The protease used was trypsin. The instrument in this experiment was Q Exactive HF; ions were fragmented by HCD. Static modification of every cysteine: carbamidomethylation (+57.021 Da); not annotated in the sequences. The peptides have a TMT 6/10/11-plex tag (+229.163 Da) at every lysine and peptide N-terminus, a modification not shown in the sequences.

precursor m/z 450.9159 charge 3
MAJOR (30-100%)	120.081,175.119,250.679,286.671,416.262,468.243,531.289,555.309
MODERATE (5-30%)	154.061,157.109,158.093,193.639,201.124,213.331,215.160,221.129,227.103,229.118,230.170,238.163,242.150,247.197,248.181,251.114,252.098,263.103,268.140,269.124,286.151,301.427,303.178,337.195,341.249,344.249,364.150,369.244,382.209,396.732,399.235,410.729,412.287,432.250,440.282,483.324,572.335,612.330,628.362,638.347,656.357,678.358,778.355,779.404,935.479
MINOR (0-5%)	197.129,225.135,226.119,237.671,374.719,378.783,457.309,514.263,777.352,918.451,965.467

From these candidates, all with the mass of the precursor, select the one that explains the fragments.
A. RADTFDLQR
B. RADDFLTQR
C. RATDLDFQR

The answer is A.

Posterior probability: 99%
Labelled peaks: 175.119 y1 | 303.178 y2 | 416.262 y3 | 531.289 y4 | 678.358 y5 | 779.404 y6 | 965.467 y8 | 193.639 b1²⁺ | 457.309 b2 | 572.335 b3 | 286.671 b3²⁺ | 337.195 b4²⁺ | 410.729 b5²⁺ | 935.479 b6 | 468.243 b6²⁺ | 157.109 y1-H2O | 158.093 y1-NH3 | 286.151 y2-NH3 | 399.235 y3-NH3 | 514.263 y4-NH3 | 440.282 b2-NH3 | 555.309 b3-NH3 | 656.357 b4-NH3 | 918.451 b6-NH3 | 201.124 DL-CO internal | 229.118 DL internal | 242.150 LQ internal | 263.103 FD internal | 364.150 DTF internal | 120.081 F immonium | 230.170 whole tag